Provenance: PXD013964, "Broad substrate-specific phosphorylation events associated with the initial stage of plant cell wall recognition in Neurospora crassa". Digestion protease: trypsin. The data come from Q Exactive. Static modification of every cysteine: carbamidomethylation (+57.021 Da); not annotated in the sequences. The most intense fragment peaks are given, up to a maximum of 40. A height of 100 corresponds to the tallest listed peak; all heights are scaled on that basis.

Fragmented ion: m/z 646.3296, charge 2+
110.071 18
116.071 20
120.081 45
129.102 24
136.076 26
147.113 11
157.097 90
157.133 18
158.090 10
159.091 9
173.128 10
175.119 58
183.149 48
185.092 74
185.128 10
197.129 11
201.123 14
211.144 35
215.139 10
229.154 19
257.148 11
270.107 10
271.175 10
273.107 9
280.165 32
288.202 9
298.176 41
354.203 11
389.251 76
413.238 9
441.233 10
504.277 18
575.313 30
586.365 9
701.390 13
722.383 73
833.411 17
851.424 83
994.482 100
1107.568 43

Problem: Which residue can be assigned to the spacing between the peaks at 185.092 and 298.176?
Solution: Peak-to-peak difference 113.084; matches leucine or isoleucine (L/I), residue mass 113.084.

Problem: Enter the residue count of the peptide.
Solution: The peptide is 11 residues long.

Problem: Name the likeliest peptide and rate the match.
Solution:
1) SPLE[+14.0157]EFADTLR (0.90)

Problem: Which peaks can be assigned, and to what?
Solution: 175.119: y1, 288.202: y2, 389.251: y3, 504.277: y4, 575.313: y5, 722.383: y6, 851.424: y7, 994.482: y8, 1107.568: y9, 185.092: b2, 298.176: b3, 441.233: b4, 158.090: y1-NH3, 271.175: y2-NH3, 833.411: y7-H2O, 280.165: b3-H2O, 157.097: a2, 413.238: a4, 183.149: int. PL-CO, 197.129: int. TL-H2O, 211.144: int. PL, 215.139: int. TL, 229.154: int. LE[+14.0157]-CO, 257.148: int. LE[+14.0157], 273.107: int. E[+14.0157]E, 354.203: int. PLE[+14.0157], 120.081: imm. F

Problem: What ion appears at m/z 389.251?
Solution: m/z 389.251 is identified as y3, representing the last 3 residues (TLR), charge 1+.

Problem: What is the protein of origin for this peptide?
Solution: Small ribosomal subunit protein uS5 (NCU06047, Q7S503), residues 248 to 258.

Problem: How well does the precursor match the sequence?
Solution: Compared with the calculated m/z (646.3301), the error amounts to -0.7 ppm.

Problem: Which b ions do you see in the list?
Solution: b2, b3 and b4.